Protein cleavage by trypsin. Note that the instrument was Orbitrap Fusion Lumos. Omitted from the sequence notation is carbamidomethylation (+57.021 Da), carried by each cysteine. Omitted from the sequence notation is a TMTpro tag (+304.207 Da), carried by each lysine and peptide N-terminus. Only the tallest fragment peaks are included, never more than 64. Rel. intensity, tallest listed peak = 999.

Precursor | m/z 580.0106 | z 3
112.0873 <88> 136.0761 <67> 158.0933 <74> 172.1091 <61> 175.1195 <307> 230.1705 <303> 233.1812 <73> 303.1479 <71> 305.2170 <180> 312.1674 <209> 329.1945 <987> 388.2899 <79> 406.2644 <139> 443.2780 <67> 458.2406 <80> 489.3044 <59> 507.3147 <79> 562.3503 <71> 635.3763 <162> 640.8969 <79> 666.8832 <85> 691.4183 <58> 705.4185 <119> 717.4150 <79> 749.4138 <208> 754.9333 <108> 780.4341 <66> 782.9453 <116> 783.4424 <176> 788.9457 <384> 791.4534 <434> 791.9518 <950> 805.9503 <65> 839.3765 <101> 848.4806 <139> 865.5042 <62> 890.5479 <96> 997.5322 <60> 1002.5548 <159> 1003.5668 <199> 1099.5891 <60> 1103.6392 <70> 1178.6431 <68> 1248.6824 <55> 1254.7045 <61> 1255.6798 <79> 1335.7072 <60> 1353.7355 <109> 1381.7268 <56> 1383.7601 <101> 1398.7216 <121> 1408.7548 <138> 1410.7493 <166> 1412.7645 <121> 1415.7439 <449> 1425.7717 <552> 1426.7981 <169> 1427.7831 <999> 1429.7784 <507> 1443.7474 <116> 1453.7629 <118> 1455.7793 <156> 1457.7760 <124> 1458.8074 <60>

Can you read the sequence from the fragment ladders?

Neutral mass 1737.010 Da (precursor m/z 580.0106, 3+).

From the C-terminus, the y series, with water plus one proton (19.018) as its origin:
y1 175.1195: +156.1017 = R
y3 329.1945: +154.0750 = a gap (could be G + P, in either order)
y4 458.2406: +129.0461 = E
y5 890.5479: +432.3073 = K(+304.21)
Remaining mass between the last y ion and MH+: 847.47 = residues not identified by this step

Start at 1.007 (a proton) and follow the b series from the N-terminus:
b1 406.2644: +405.2571 = T with the terminal +304.21
b2 507.3147: +101.0503 = T
b3 635.3763: +128.0616 = Q
b4 749.4138: +114.0375 = N
b5 848.4806: +99.0668 = V

Partial sequence: TTQNVKE<154.0750>R.

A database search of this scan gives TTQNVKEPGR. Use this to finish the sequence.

- PG: calculated 154.074, observed 154.0750
Whole peptide: calculated 1737.003 Da, measured 1737.010.

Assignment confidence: almost certain, 99%
Marked peaks: y3 = 329.1945, y1 = 175.1195, y3-17 = 312.1674, b4 = 749.4138, tag ion = 305.2170, b3 = 635.3763, b5 = 848.4806, b1 = 406.2644, b7^2 = 705.4185, y5 = 890.5479, immonium R-17 = 112.0873, y9^2 = 666.8832, y4 = 458.2406, b6^2 = 640.8969, b2 = 507.3147, y1-17 = 158.0933, y7 = 1103.6392, b2-18 = 489.3044